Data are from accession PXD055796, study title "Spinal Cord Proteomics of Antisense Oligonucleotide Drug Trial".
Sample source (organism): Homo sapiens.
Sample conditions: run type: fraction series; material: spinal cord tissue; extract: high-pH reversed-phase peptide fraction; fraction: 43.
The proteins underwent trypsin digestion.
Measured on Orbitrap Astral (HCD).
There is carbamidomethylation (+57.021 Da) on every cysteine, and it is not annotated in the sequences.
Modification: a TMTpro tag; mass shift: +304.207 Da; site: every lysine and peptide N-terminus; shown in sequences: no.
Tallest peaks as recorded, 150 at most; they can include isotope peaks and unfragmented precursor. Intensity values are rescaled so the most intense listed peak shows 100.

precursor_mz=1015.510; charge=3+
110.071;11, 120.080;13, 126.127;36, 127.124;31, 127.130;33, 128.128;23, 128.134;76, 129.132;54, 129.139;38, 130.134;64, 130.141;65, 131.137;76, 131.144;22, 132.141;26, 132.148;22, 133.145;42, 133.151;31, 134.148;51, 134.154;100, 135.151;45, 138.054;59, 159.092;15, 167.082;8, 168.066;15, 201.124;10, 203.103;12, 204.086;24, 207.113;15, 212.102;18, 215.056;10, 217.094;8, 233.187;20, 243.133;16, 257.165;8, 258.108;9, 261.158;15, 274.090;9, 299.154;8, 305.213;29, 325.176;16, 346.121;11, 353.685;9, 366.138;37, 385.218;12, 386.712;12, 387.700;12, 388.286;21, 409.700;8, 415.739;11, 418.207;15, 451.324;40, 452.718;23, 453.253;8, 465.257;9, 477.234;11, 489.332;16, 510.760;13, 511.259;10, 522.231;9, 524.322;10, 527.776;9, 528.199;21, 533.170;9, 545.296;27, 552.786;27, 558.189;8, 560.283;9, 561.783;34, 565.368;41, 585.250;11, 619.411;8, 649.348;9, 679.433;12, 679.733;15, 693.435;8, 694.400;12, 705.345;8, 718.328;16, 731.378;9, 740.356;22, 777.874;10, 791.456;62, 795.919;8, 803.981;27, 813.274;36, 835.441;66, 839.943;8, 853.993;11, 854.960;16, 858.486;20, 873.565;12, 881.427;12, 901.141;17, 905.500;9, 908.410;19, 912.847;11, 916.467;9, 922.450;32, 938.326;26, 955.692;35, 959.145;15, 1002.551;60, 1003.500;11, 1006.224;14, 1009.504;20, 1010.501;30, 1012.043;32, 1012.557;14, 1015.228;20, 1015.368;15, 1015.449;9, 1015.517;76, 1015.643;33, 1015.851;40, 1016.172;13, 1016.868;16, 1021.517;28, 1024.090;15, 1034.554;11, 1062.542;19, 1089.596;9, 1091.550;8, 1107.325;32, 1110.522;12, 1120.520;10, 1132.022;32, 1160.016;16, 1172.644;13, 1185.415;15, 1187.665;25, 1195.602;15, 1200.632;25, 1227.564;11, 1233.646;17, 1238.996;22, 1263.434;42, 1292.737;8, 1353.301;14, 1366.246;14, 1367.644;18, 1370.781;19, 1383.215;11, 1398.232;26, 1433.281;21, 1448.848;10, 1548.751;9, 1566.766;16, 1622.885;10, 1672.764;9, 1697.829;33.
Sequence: SQEGESVTEDISFLESPNPENK [90%]
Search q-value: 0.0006
From protein: Protein sel-1 homolog 1 (SEL1L, Q9UBV2)
Protein positions: 81-102
Protein's organism: Homo sapiens
Observed mass: 3043.508 Da
Residues the ladder does not order: S1-E3, G4-S6, T8-D10, I11-S12, F13-E15
Ions assigned:
y1: 451.32
y2: 565.37
y3: 694.40
y4: 791.46
y5: 905.50
y5++: 453.25
y6: 1002.55
y7: 1089.60
y7++: 545.30
y12++: 839.94
b3: 649.35
b6: 922.45
b7: 1021.52
b12: 1566.77
y8-H2O: 1200.63
y10-NH3++: 731.38
b7-H2O: 1003.50
b12-H2O: 1548.75
precursor-H2O+++: 1009.50
precursor+++: 1015.52
immonium F: 120.08
cleaved tag: 305.21
reporter ion: 126.13
reporter ion: 127.12
reporter ion: 127.13
reporter ion: 128.13
reporter ion: 128.13
reporter ion: 129.13
reporter ion: 129.14
reporter ion: 130.13
reporter ion: 130.14
reporter ion: 131.14
reporter ion: 131.14
reporter ion: 132.14
reporter ion: 132.15
reporter ion: 133.15
reporter ion: 133.15
reporter ion: 134.15
reporter ion: 134.15
reporter ion: 135.15
precursor+++ isotope: 1015.85